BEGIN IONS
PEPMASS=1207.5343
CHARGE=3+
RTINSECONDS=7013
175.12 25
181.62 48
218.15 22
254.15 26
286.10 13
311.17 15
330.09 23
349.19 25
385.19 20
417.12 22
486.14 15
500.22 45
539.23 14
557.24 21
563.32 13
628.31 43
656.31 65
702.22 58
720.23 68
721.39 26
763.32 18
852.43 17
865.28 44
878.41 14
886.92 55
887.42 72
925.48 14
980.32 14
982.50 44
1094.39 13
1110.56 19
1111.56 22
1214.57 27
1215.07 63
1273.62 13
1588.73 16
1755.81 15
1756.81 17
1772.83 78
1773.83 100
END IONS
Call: C(+39.99)WSSDTYNPVPGVMDGVPSSNNYQGGFGTTLMAK
Confidence in the match: about even
Observed mass: 3619.581 Da
Peak assignments: [(218.15, "y2"), (349.19, "y3"), (563.32, "y5"), (721.39, "y7"), (925.48, "y9"), (982.50, "y10"), (1110.56, "y11"), (1273.62, "y12"), (1772.83, "y17"), (886.92, "y17 2+"), (1214.57, "y24 2+"), (330.09, "b2"), (417.12, "b3"), (720.23, "b6"), (1094.39, "b9"), (628.31, "y12-H2O 2+"), (1755.81, "y17-NH3"), (878.41, "y17-NH3 2+"), (486.14, "b4-H2O"), (702.22, "b6-H2O"), (865.28, "b7-H2O"), (254.15, "internal VPG"), (311.17, "internal NPV"), (385.19, "internal PGVM"), (500.22, "internal PGVMD"), (557.24, "internal PGVMDG"), (887.42, "y17 2+ iso1"), (1111.56, "y11 iso1"), (1215.07, "y24 2+ iso1"), (1756.81, "y17-NH3 iso1"), (1773.83, "y17 iso1")]

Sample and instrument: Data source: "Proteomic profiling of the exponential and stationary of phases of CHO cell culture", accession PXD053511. The sample is from Cricetulus griseus. Experimental condition: strain: CHO-K1GS (non-antibody producing); material: cell pellet; medium: CD FortiCHO with 4 mM L-glutamine; treatment: cycloheximide before harvest; dose: 100 µg/ml for 5 min; time: 96 h (exponential phase). The proteins had been digested by trypsin. MS/MS on Orbitrap Eclipse, fragmentation by HCD.